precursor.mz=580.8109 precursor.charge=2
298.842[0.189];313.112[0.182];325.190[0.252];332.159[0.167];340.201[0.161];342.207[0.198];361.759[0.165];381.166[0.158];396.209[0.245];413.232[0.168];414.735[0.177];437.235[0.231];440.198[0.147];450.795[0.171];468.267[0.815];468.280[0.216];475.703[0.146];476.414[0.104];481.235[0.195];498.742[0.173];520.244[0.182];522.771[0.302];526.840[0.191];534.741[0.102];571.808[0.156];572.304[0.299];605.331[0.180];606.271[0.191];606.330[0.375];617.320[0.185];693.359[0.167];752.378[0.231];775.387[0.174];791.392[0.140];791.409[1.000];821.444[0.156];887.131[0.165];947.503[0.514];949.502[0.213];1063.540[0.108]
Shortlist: {"VNGVWHGVHR": 0.65}
Peak annotations: 381.166 internal WHG | 396.209 y6^2 | 437.235 y7-NH3^2 | 468.267 y4 | 522.771 y9-NH3^2 | 571.808 prec-H2O^2 | 572.304 prec-NH3^2 | 605.331 y5 | 693.359 b6 | 791.409 y6 | 947.503 y8

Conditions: Species: Saccharomyces cerevisiae. Conditions of this sample: material: purified pol II–Prp40 FF4-6 complex; extract: size-exclusion enriched crosslinked peptides. Enzyme used for proteolysis: trypsin. For these measurements the instrument was timsTOF SCP.